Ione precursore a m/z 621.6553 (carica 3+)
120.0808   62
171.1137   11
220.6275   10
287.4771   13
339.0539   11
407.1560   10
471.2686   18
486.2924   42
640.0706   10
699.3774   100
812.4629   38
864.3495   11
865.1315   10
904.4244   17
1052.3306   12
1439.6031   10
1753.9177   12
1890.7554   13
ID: NRSILDIFDTSDPLEK
Confidence in the match: 90%
Next best: none
Mods: none | Molecular formula: C81H131N21O29 | Error: +1.0 ppm | Explained intensity: 68% | Cleavages seen: 5 of 15 | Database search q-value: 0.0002 | Protein match: Uncharacterized protein LOC113492773 isoform X1 (LOC113492773, A0A7E5VDA6) | Protein's organism: Trichoplusia ni
Peaks accounted for:
imm(F)	120.0808
b4	471.2686
y4	486.2924
b6	699.3774
b7	812.4629
y8	904.4244

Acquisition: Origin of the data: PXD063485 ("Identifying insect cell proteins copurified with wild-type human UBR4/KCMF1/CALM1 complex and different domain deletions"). Organism of origin: Trichoplusia ni. Digestion enzyme: trypsin. The measurements used Orbitrap Exploris 480 as the mass spectrometer and HCD for fragmentation.